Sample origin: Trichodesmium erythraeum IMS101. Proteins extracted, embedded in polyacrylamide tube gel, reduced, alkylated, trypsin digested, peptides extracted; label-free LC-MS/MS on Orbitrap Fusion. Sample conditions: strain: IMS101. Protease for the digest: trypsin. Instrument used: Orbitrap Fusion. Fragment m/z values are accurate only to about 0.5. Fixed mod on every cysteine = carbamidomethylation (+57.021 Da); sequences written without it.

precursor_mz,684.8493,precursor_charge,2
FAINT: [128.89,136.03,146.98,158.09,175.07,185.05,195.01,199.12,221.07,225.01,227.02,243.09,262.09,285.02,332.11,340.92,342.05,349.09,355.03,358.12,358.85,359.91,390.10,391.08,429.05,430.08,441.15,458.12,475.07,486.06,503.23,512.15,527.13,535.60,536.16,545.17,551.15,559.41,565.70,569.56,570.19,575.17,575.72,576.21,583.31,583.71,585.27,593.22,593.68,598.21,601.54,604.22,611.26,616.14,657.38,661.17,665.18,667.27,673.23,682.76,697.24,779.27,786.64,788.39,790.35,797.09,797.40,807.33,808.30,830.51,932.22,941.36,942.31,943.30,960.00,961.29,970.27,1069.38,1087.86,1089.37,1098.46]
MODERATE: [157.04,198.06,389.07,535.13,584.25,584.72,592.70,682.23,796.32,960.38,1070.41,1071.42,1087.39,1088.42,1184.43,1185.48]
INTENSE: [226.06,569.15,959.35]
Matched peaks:
- y1 +R, 175.07
- y2 +S, 262.09
- y3 +S, 349.09
- y4 +Y, 512.15
- y5 +G, 569.15
- y6 +L, 682.23
- y7 +N, 796.32
- y8 +Y, 959.35
- y9 +Q, 1087.39
- y10 +P, 1184.43
- y10²⁺, 592.70
- b2 +AI, 185.05
- y3-NH3, 332.11
- y5-H2O, 551.15
- y6-NH3, 665.18
- y7-NH3, 779.27
- y8-H2O, 941.36
- y9-H2O, 1069.38
- y9-NH3, 1070.41
- y9-H2O²⁺, 535.13
- a5, 545.17
- a2 or y1-H2O, 157.04
- immonium Y, 136.03
- y9-NH3 isotope, 1071.42
- y10 isotope, 1185.48
Interpretation: AIPQYNLGYSSR
Estimated confidence: 0.99
Modifications: none
Formula: C61H93N17O19
Explained intensity: 53%
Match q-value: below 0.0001
Protein's organism: Trichodesmium erythraeum